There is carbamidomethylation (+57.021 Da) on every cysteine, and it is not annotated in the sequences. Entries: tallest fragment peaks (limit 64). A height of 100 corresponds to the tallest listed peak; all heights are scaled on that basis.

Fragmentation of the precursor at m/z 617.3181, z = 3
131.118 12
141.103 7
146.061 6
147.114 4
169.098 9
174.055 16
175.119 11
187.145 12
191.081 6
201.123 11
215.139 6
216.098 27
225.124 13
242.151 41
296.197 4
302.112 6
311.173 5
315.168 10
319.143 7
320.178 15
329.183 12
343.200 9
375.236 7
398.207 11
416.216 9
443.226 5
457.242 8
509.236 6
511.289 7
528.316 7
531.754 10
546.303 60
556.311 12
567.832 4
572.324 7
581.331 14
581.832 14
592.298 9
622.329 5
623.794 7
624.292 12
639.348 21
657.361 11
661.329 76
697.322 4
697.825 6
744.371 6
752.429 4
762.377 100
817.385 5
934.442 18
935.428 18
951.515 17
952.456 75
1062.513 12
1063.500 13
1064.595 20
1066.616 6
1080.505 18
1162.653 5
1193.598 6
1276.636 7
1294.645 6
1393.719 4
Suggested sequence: LQSQVTLQW[Trp->Kynurenin]TDGNTVR
Chance of being right: 0.90
Error: -0.3 ppm
Intensity explained: 72%
Bonds covered: 12 of 15
Protein match: Vitellogenin-6 (vit-6, P18948)
Protein positions: 64-79
Taxon: Caenorhabditis elegans
Measured neutral mass: 1848.932 Da
Residues the ladder does not order: L1-Q2, G12-N13, T14-V15
Peak labels:
131.118 12 [?]
141.103 7 [?]
146.061 6 [?]
147.114 4 [?]
169.098 9 [?]
174.055 16 [?]
175.119 11 [y1]
187.145 12 [int. TL-CO]
191.081 6 [?]
201.123 11 [int. VT]
215.139 6 [int. TL]
216.098 27 [int. QS]
225.124 13 [b2-NH3]
242.151 41 [b2]
296.197 4 [?]
302.112 6 [?]
311.173 5 [b3-H2O]
315.168 10 [int. SQV]
319.143 7 [int. QW[Trp->Kynurenin]]
320.178 15 [?]
329.183 12 [b3]
343.200 9 [int. TLQ]
375.236 7 [y3]
398.207 11 [?]
416.216 9 [int. SQVT]
443.226 5 [int. QSQV]
457.242 8 [b4]
509.236 6 [?]
511.289 7 [?]
528.316 7 [a5]
531.754 10 [y9-H2O^2]
546.303 60 [y5]
556.311 12 [b5]
567.832 4 [?]
572.324 7 [?]
581.331 14 [?]
581.832 14 [?]
592.298 9 [?]
622.329 5 [?]
623.794 7 [?]
624.292 12 [?]
639.348 21 [b6-H2O]
657.361 11 [b6]
661.329 76 [y6]
697.322 4 [?]
697.825 6 [?]
744.371 6 [y7-H2O]
752.429 4 [b7-H2O]
762.377 100 [y7]
817.385 5 [?]
934.442 18 [y8-H2O]
935.428 18 [y8-NH3]
951.515 17 [?]
952.456 75 [y8]
1062.513 12 [y9-H2O]
1063.500 13 [?]
1064.595 20 [?]
1066.616 6 [?]
1080.505 18 [y9]
1162.653 5 [?]
1193.598 6 [y10]
1276.636 7 [y11-H2O]
1294.645 6 [y11]
1393.719 4 [y12]

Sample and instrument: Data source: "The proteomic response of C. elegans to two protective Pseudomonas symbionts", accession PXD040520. Species: Caenorhabditis elegans. The sample was digested using trypsin. Instrument: Orbitrap Fusion Lumos; fragmentation: HCD.